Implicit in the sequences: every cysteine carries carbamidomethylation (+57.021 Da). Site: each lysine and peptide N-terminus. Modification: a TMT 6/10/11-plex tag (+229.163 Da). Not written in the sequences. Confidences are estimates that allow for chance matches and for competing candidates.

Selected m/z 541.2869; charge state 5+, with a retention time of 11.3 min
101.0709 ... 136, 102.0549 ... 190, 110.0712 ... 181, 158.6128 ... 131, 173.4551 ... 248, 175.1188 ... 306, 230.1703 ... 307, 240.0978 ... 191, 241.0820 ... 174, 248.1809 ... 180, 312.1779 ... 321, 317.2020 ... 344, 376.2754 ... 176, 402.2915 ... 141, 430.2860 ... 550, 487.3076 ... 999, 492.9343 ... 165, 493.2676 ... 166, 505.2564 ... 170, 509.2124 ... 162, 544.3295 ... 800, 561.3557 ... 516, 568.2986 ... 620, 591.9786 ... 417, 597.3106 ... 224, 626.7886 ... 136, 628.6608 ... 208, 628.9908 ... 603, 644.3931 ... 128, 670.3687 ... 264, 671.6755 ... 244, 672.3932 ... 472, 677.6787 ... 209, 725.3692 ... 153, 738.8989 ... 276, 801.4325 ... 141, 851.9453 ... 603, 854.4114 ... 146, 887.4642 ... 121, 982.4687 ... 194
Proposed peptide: SLGGQEQAPEHKQEQGVEHR (prob. 0.99)
Modifications: only the fixed ones; Theoretical neutral mass: 2701.3938 Da; Precursor mass error: +1.6 ppm; Share of listed intensity explained: 73%; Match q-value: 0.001; Protein's organism: Homo sapiens; Neutral mass: 2701.398 Da; Termini: one end was not made by the enzyme; Order not fixed by the main ion series: P9-E10, G16-E18
What each peak is: 101.0709 is immonium Q, 102.0549 is immonium E, 110.0712 is immonium H, 175.1188 is y1, 230.1703 is tag ion, 312.1779 is y2, 317.2020 is b1, 402.2915 is a2, 430.2860 is b2, 487.3076 is b3, 492.9343 is y10(3+), 493.2676 is y10(3+) isotope, 544.3295 is b4, 568.2986 is y12(3+), 591.9786 is y13(3+), 597.3106 is y5, 644.3931 is a5, 670.3687 is y9(2+), 672.3932 is b5, 677.6787 is y15(3+), 725.3692 is y6, 738.8989 is y10(2+), 801.4325 is b6, 851.9453 is y12(2+), 854.4114 is y7, 887.4642 is y13(2+), 982.4687 is y8

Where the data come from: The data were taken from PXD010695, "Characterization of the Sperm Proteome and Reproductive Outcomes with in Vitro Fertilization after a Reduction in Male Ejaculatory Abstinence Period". This sample is of Homo sapiens origin. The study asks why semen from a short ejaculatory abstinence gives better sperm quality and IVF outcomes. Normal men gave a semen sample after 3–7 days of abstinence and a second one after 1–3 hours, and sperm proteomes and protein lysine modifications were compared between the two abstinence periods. Conditions of this sample: material: sperm from semen; clinical group: normal. Enzymatic digestion was performed using trypsin. Note that the data were acquired on Orbitrap Fusion with HCD fragmentation.